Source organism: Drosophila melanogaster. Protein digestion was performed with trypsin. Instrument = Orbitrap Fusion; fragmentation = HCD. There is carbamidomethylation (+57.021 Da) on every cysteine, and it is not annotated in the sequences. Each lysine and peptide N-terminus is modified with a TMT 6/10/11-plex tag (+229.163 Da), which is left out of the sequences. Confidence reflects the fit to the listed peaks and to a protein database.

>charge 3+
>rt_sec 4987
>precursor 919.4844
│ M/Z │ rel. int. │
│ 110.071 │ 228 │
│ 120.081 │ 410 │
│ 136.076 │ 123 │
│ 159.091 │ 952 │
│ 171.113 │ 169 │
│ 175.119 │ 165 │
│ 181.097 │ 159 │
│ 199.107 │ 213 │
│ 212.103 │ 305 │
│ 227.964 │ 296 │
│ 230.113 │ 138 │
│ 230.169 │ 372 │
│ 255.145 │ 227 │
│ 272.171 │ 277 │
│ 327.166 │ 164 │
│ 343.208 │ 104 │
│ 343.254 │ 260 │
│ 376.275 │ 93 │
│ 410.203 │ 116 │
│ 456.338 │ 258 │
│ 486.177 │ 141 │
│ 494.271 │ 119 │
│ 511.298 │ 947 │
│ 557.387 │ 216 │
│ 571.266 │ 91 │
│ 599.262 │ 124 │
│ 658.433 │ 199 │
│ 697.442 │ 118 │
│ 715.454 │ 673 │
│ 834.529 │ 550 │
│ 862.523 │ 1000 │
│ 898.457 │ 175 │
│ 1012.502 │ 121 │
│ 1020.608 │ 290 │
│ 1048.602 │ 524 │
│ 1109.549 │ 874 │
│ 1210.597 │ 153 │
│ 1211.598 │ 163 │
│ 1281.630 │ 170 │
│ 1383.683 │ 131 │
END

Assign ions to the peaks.
175.12 [y1 +R]; 272.17 [y2 +P]; 343.21 [y3 +A]; 511.30 [y5 +PA]; 898.46 [y8 +CNI]; 1012.50 [y9 +N]; 1109.55 [y10 +P]; 1210.60 [y11 +T]; 1281.63 [y12 +A]; 343.25 [b1 +I]; 456.34 [b2 +L]; 557.39 [b3 +T]; 658.43 [b4 +T]; 715.45 [b5 +G]; 862.52 [b6 +F]; 1048.60 [b7 +W]; 255.15 [y2-NH3]; 494.27 [y5-NH3]; 697.44 [b5-H2O]; 834.53 [a6]; 1020.61 [a7]; 171.11 [internal-PT-CO]; 181.10 [internal-PT-H2O]; 199.11 [internal-PT]; 212.10 [internal-PN]; 230.11 [internal-TQ]; 327.17 [internal-PTQ]; 486.18 [internal-PNCN]; 599.26 [internal-PNCNI]; 120.08 [immonium F]; 159.09 [immonium W]; 230.17 [cleaved tag]; 1211.60 [y11 isotope]

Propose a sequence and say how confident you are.
ILTTGFWPTQTATPNCNIPAAPR, firm

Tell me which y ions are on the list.
y1, y2, y3, y5, y8, y9, y10, y11 and y12.

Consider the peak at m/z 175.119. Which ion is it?
It is y1 at m/z 175.119: the last residue (R), charge 1+.

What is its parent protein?
Cullin 3, isoform F (Cul3, Q8IP45), residues 668 to 690 (shared; other genes: 1).

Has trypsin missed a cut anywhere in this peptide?
No.